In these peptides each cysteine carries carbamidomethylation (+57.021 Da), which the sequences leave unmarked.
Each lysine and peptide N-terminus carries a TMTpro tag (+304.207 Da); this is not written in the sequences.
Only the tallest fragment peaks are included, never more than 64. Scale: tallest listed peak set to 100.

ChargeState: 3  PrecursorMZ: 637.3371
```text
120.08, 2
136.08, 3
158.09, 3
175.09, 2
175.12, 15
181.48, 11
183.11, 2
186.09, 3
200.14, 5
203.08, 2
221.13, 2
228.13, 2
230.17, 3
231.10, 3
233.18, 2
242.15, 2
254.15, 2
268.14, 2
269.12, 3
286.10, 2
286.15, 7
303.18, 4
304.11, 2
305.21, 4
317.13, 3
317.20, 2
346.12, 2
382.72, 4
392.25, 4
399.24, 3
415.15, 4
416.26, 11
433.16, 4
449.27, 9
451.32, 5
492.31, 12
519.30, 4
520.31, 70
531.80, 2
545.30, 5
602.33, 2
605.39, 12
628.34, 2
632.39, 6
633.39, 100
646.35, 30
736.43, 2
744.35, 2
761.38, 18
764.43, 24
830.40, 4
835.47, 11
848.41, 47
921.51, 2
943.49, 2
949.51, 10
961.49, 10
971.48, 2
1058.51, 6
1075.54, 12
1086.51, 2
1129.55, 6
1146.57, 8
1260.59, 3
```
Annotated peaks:
- y1+, 175.12
- y2+, 303.18
- y3+, 416.26
- y4+, 545.30
- y5+, 646.35
- y6+, 761.38
- y7+, 848.41
- y8+, 961.49
- y9+, 1075.54
- y10+, 1146.57
- b1+, 392.25
- b2+, 449.27
- b3+, 520.31
- b4+, 633.39
- b5+, 764.43
- b6+, 835.47
- b7+, 949.51
- y1-NH3+, 158.09
- y2-NH3+, 286.15
- y3-NH3+, 399.24
- y5-H2O+, 628.34
- y6-NH3+, 744.35
- y7-H2O+, 830.40
- y8-H2O+, 943.49
- y9-NH3+, 1058.51
- y10-NH3+, 1129.55
- y11-NH3+, 1260.59
- a3+, 492.31
- a4+, 605.39
- a5+, 736.43
- a7+, 921.51
- MA-CO internal, 175.09
- AN internal, 186.09
- NL-CO internal, 200.14
- MA internal, 203.08
- NL internal, 228.13
- TE internal, 231.10
- IQ internal, 242.15
- SDT-H2O internal, 286.10
- SDT internal, 304.11
- MAN internal, 317.13
- DTE internal, 346.12
- SDTE internal, 433.16
- tag ion, 305.21
Assignment: SGAIMANLSDTEIQR, probability 99%
Modifications: only the fixed ones
Molecular formula: C73[13C]7H137N21[15N]2O28S
Calculated mass: 1908.9900 Da
Precursor mass error: -0.3 ppm
Bond coverage: 14 of 14
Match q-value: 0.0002
Observed mass: 1908.989 Da
Stretches of unproven order: none

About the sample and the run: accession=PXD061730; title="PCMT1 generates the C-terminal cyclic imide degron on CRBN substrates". Organisms in this study: Homo sapiens and Mus musculus. Sample details: run type: fraction series; material: hippocampus; tmt channels: wild type and Crbn knockout mice (4 each); fraction: 4. The protease here was trypsin. Mass spectrometer Orbitrap Eclipse, fragmentation HCD.